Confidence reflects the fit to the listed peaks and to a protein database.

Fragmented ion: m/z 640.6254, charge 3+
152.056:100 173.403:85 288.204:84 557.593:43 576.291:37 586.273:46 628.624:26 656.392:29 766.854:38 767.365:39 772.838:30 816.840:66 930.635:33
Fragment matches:
y2 +LR 288.20
y10^2 576.29
y13^2 +HED 766.85
y15^3 +SH 586.27
b14^2 816.84
Sequences that fit: {"YSHHEDGPSQHEIDLR": "tentative"}

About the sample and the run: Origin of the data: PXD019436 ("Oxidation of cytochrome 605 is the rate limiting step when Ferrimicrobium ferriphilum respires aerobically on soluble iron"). The specimen is from Ferrimicrobium acidiphilum DSM 19497. Sample conditions: strain: DSM 19497; material: cells. The proteins underwent trypsin digestion. Peptides were fragmented with HCD and the spectra were recorded on Orbitrap Fusion.